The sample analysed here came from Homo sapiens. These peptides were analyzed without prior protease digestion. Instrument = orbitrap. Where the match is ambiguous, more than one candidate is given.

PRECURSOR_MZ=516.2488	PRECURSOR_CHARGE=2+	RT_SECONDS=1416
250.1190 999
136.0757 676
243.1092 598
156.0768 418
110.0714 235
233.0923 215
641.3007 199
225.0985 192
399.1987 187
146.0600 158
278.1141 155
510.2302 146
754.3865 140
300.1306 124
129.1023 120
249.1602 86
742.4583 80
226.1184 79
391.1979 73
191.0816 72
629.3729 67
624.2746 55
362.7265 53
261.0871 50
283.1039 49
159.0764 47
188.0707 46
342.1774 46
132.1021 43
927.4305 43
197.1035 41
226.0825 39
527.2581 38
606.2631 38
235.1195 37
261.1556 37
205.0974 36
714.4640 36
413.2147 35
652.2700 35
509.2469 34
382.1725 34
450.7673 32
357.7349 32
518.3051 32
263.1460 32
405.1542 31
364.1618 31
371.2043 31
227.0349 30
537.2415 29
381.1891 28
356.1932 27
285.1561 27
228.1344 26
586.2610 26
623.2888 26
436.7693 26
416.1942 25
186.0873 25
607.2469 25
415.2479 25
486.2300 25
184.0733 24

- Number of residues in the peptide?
  It has 9 residues.

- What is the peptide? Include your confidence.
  {"NYINQGVSH": "99%"}

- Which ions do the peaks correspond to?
  156.08	y1+
243.11	y2+
342.18	y3+
399.20	y4+
527.26	y5+
641.30	y6+
754.39	y7+
278.11	b2+
391.20	b3+
225.10	y2-H2O+
381.19	y4-H2O+
509.25	y5-H2O+
510.23	y5-NH3+
623.29	y6-H2O+
624.27	y6-NH3+
261.09	b2-NH3+
250.12	a2+
186.09	internal-QG
228.13	internal-IN
285.16	internal-QGV
300.13	internal-NQG
356.19	internal-INQ
413.21	internal-INQG
110.07	immonium H
136.08	immonium Y

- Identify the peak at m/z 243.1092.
  The ion observed at m/z 243.1092 is y2+. It represents the last 2 residues (SH), charge 1+.

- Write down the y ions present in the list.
  y1, y2, y3, y4, y5, y6 and y7.